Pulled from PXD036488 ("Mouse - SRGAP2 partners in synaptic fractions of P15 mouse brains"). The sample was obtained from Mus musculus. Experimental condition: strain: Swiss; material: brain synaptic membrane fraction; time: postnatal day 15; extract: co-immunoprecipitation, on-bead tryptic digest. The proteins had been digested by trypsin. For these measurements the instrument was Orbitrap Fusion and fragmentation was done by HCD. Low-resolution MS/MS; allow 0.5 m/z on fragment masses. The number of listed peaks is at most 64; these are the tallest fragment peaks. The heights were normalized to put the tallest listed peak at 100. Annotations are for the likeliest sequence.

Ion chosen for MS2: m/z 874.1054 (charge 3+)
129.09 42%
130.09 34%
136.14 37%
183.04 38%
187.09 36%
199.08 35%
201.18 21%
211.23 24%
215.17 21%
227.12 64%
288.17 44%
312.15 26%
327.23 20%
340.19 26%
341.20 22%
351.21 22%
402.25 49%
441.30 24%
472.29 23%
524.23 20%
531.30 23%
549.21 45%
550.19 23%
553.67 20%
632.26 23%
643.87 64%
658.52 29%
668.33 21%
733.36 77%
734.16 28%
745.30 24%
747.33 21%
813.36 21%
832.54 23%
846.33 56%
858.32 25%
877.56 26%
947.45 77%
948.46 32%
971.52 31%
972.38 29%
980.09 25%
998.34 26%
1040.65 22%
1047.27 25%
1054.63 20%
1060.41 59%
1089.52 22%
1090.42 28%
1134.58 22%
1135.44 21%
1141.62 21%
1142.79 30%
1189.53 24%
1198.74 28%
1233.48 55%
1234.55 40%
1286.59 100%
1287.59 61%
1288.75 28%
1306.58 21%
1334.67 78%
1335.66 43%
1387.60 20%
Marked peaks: y2 at 288.17, y5 at 632.26, y6 at 733.36, y7 at 846.33, y8 at 947.45, y9 at 1060.41, y10 at 1189.53, y11 at 1286.59, y11(2+) at 643.87, y12 at 1387.60, b2 at 129.09, b9 at 971.52, b10 at 1134.58, b11 at 1233.48, b12 at 1334.67, b4-18 or b7-18(2+) at 327.23, imm Y at 136.14, y6 M+1 at 734.16, y8 M+1 at 948.46, b11 M+1 at 1234.55, y11 M+1 at 1287.59, b12 M+1 at 1335.66
Peptide: AGESLGRNWYVTPEITITDNDLR
Assignment confidence: near certain, 99%
PTMs: none
Formula: C114H178N32O39
Intensity explained: 48%
Bond coverage: 12 of 22
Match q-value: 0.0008
Order not shown by the fragments: A1-G2, E3-W9, D19-D21, L22-R23